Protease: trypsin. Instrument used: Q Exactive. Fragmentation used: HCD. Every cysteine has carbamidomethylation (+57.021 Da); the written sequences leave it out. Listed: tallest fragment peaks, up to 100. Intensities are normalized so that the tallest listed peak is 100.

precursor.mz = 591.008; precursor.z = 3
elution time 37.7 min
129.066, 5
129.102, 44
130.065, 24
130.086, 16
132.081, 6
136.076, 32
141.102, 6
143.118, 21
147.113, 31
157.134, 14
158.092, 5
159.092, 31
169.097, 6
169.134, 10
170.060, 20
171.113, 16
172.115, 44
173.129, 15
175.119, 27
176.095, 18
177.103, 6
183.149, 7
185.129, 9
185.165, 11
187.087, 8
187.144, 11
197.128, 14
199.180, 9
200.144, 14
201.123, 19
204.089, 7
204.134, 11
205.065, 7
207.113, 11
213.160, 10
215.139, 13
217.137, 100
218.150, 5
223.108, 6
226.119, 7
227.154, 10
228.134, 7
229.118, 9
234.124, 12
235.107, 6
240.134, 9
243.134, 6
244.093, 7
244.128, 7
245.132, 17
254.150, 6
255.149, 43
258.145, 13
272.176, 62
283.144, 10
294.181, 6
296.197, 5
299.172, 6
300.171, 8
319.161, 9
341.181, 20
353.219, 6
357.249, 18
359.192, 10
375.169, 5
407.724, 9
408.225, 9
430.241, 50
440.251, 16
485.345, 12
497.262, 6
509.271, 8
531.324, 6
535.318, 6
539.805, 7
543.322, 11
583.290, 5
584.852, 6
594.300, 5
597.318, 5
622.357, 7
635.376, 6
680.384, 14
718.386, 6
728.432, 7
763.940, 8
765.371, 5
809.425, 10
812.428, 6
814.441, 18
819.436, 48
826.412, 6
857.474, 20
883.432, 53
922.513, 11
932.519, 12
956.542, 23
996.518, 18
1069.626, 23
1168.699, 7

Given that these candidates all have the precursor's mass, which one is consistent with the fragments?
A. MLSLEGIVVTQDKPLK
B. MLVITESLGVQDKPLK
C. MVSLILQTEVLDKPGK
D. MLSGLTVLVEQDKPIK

It's D: MLSGLTVLVEQDKPIK.

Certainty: 99%
Fragment assignments: 129.102 [y1-H2O], 130.086 [y1-NH3], 147.113 [y1], 217.137 [a2], 240.134 [internal-LSG-H2O], 245.132 [b2], 258.145 [internal-LSG], 341.181 [internal-DKP], 357.249 [y3], 359.192 [internal-SGLT], 485.345 [y4], 535.318 [y9++], 584.852 [y10++], 635.376 [y11++], 728.432 [y6], 763.940 [y14++], 857.474 [y7], 956.542 [y8], 1069.626 [y9], 1168.699 [y10]
Likely also present: WLGGM(+15.99)LTNFK, charge 2, m/z 591.80; its peaks: 294.181 [y2], 300.171 [b2], 408.225 [y3], 509.271 [y4], 622.357 [y5], 826.412 [y7], 883.432 [y8], 996.518 [y9]